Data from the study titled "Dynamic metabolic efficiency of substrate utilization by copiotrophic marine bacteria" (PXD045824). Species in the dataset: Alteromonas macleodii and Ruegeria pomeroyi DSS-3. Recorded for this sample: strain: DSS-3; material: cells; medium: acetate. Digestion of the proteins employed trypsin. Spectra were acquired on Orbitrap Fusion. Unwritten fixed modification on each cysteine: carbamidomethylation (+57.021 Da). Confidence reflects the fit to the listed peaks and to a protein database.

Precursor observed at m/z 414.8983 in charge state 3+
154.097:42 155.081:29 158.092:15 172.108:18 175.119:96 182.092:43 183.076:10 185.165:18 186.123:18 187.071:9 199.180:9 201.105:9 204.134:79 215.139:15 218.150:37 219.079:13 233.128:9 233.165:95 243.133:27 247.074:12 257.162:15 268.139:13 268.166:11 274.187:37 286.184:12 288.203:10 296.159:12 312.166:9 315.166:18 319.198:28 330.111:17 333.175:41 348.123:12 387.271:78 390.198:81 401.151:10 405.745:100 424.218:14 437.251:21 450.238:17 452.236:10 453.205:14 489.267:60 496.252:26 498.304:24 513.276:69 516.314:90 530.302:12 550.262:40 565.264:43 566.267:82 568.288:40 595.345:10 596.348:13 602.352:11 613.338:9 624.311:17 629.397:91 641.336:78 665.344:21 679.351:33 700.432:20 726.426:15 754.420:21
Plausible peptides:
  QRLDQLVGEGK | confident
Mods: none
Chemical formula: C52H91N17O18
Calculated monoisotopic mass: 1241.6728 Da
Mass error: +0.2 ppm
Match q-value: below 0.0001
Protein: UvrABC system protein B (uvrB, Q5LVZ9)
Location: 296-306
Species: Ruegeria pomeroyi
Neutral mass: 1241.673 Da
Fragment annotation: y2+ (204.134) | y3+ (333.175) | y4+ (390.198) | y5+ (489.267) | y6+ (602.352) | b4+ (513.276) | b5+ (641.336) | b6+ (754.420) | y2-H2O+ (186.123) | y3-H2O+ (315.166) | b2-NH3+ (268.139) | b4-NH3+ (496.252) | b5-NH3+ (624.311) | b5-H2O++ (312.166) | a5+ (613.338) | a6+ (726.426)